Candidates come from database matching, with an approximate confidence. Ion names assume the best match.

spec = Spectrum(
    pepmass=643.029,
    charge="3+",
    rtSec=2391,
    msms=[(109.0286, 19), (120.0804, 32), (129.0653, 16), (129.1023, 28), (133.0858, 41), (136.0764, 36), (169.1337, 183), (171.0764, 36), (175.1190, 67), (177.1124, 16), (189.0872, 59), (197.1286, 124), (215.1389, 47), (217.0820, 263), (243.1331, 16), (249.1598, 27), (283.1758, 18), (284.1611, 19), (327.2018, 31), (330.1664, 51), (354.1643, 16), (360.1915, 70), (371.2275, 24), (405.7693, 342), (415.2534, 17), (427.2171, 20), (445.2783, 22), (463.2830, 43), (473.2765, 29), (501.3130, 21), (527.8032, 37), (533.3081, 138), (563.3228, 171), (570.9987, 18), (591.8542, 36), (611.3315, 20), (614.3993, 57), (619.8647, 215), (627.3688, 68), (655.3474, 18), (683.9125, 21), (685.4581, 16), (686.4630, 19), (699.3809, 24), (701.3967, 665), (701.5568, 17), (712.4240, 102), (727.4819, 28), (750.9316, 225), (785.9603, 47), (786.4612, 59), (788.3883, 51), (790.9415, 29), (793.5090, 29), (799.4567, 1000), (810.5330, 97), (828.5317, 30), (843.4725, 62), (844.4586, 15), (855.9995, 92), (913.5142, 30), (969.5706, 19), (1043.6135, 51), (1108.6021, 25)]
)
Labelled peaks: 175.12 (y1 +R), 810.53 (y7), 405.77 (y7²⁺), 463.28 (y8²⁺ +D), 527.80 (y9²⁺ +E), 563.32 (y10²⁺ +A), 619.86 (y11²⁺ +I), 701.40 (y12²⁺ +Y), 750.93 (y13²⁺ +V), 799.46 (y14²⁺ +P), 533.31 (y14³⁺), 856.00 (y15²⁺ +L), 571.00 (y15³⁺), 913.51 (y16²⁺ +D), 217.08 (b2 +TD), 330.17 (b3 +L), 427.22 (b4 +P), 793.51 (y7-NH3), 1108.60 (y10-NH3), 790.94 (y14-NH3²⁺), 189.09 (a2), 169.13 (int(PV-CO)), 197.13 (int(PV)), 360.19 (int(PVY)), 473.28 (int(LPVY)), 136.08 (imm. Y)
Best candidate: TDLPVYIAEDPLRAVVR
Est. probability: 99%
Runners-up: none
Calculated mass: 1926.0575 Da
Intensity explained: 77%
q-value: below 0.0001
Protein match: Cell shape-determining protein MreB (mreB, F0RCD1)
Species: Cellulophaga lytica

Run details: Organisms in this study: Cellulophaga lytica and Pseudosulfitobacter pseudonitzschiae. Digestion enzyme: trypsin. Spectra from Orbitrap Exploris 480, fragmentation method HCD.